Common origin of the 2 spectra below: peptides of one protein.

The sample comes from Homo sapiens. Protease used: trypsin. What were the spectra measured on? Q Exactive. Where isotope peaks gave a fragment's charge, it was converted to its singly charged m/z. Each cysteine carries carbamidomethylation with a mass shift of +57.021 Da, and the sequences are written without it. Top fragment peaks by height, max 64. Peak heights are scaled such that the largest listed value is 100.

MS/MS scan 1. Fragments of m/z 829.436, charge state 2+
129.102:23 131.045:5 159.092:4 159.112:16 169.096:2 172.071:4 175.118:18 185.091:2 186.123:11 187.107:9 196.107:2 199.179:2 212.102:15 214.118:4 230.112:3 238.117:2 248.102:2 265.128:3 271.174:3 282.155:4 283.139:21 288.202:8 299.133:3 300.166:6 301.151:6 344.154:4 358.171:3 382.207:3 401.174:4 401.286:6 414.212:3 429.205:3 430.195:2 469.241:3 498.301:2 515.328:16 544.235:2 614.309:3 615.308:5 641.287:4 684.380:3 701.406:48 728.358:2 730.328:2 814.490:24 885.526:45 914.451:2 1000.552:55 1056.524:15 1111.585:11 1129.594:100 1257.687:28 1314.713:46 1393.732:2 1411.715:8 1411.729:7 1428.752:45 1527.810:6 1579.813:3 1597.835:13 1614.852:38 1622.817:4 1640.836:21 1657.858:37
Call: [Carbamyl]-SVNGKEDAIWNLLR
Match confidence: 90%
Fragment assignments: 131.05 (b1) | 159.09 (W immonium) | 172.07 (int. NG) | 175.12 (y1) | 186.12 (int. GK) | 212.10 (b2-H2O) | 214.12 (int. VN) | 230.11 (b2) | 271.17 (y2-NH3) | 288.20 (y2) | 300.17 (int. NGK) | 344.15 (b3) | 401.17 (b4) | 401.29 (y3) | 414.21 (int. IWN) | 429.21 (int. NGKE) | 498.30 (y4-NH3) | 515.33 (y4) | 641.29 (b6-NH3) | 684.38 (y5-NH3) | 701.41 (y5) | 814.49 (y6) | 885.53 (y7) | 1000.55 (y8) | 1111.59 (y9-H2O) | 1129.59 (y9) | 1257.69 (y10) | 1314.71 (y11) | 1411.73 (y12-NH3) | 1428.75 (y12) | 1527.81 (y13) | 1657.86 (p)

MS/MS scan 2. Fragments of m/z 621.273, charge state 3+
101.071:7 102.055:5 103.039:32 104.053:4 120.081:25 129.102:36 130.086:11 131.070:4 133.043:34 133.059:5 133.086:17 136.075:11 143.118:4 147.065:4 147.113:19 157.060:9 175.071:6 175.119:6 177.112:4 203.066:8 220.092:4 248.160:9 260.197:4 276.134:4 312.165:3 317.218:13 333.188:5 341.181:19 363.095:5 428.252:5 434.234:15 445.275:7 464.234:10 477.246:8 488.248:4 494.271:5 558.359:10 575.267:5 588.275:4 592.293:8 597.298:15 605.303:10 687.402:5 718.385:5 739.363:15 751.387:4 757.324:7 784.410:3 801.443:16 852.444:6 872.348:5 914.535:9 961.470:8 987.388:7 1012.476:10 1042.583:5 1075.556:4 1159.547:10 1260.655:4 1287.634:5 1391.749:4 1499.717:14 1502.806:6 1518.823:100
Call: SDCPDKFCLFQSETK
Match confidence: 99%
Fragment assignments: 101.07 (Q immonium) | 102.06 (E immonium) | 120.08 (F immonium) | 129.10 (y1-H2O) | 130.09 (y1-NH3) | 133.04 (C(cam) immonium) | 147.11 (y1) | 175.07 (a2) | 203.07 (b2) | 248.16 (y2) | 341.18 (int. PDK) | 363.10 (b3) | 464.23 (y4) | 488.25 (int. PDKF) | 575.27 (y5-NH3) | 592.29 (y5) | 739.36 (y6) | 852.44 (y7) | 1012.48 (y8) | 1159.55 (y9) | 1287.63 (y10) | 1499.72 (y12)

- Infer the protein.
  Lactotransferrin (LTF, P02788).

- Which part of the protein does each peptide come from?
  SVNGKEDAIWNLLR (278-291), SDCPDKFCLFQSETK (644-658).

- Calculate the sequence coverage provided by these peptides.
  Coverage = 29/710 residues = 4%.